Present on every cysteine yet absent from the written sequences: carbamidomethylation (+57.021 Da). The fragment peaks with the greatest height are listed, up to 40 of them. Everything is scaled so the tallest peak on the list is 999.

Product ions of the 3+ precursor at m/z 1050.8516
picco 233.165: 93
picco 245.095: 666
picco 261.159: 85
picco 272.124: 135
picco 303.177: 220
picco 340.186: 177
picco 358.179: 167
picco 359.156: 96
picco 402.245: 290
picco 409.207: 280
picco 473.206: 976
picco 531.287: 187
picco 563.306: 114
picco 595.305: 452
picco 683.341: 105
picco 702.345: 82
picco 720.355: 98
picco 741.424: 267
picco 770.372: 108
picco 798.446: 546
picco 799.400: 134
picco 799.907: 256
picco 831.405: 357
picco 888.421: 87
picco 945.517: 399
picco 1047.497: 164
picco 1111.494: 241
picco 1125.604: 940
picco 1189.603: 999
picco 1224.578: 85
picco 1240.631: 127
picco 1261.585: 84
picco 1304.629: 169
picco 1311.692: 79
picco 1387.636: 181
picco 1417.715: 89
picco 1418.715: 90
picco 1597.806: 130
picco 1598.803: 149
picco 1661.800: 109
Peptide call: LFTEQTWGTQSPLPM[Oxidation]LDPM[Oxidation]FGPIEVGAR
Estimated probability: 90%
Competing matches: n/a
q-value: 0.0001 | Taxon: Acetivibrio thermocellus | Neutral mass: 3149.533 Da
Peak labels:
- 233.165: a(2)
- 245.095: internal PM[Oxidation]
- 261.159: b(2)
- 303.177: y(3)
- 340.186: internal PIE
- 358.179: internal LPM[Oxidation]
- 359.156: internal TEQ
- 402.245: y(4)
- 473.206: internal PM[Oxidation]LD
- 531.287: y(5)
- 563.306: y(11)-CH4SO 2+
- 595.305: y(11) 2+
- 683.341: internal PLPM[Oxidation]LD
- 702.345: b(6)-H2O
- 720.355: b(6)
- 741.424: y(7)
- 798.446: y(8)
- 799.400: y(15)-CH4SO 2+
- 799.907: y(15)-CH4SO 2+ M+1
- 831.405: y(15) 2+
- 888.421: b(7)-H2O
- 945.517: y(9)
- 1125.604: y(11)-CH4SO
- 1189.603: y(11)
- 1240.631: y(12)-CH4SO
- 1261.585: b(11)-H2O
- 1304.629: y(12)
- 1417.715: y(13)
- 1418.715: y(13) M+1
- 1597.806: y(15)-CH4SO
- 1598.803: y(15)-CH4SO M+1
- 1661.800: y(15)

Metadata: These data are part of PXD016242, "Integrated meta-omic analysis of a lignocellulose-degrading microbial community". Proteolysis was carried out with trypsin. MS2 spectra: HCD, acquired on Q Exactive.